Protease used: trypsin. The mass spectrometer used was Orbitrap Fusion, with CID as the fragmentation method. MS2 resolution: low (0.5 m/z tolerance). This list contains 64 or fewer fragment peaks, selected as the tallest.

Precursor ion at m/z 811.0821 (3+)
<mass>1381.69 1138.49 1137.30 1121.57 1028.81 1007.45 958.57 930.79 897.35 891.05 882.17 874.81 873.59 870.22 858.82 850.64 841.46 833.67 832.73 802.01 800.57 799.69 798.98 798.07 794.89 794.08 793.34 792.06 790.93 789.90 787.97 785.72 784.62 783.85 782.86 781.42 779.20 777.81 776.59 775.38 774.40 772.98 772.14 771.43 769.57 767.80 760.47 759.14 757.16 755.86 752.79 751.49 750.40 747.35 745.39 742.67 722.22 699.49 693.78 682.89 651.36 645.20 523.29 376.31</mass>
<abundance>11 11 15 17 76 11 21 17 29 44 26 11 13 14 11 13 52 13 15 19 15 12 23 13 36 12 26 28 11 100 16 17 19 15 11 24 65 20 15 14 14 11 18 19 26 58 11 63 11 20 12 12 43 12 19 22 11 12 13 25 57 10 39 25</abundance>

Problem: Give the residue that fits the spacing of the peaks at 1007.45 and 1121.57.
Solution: Delta = 114.12; match: asparagine (N) (residue mass 114.04).

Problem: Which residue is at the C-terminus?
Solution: Lysine, symbol K.

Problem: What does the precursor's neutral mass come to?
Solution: Mass (neutral) 2430.224 Da, computed as (m/z − 1.00728) × 3.

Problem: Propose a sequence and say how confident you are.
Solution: [TMT6plex]-NSDADFQNNEK[Acetyl]FVQFK[TMT6plex]
Certainty: high, 99%

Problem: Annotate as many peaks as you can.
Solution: 1028.81 (b15 2+), 767.80 (b11 2+), 651.36 (y3), 841.46 (b12 2+), 891.05 (b13 2+), 750.40 (y4), 523.29 (y2), 897.35 (y5), 376.31 (y1), 682.89 (b10 2+), 1121.57 (b8), 850.64 (y11 2+), 751.49 (y4 isotope), 1007.45 (b7)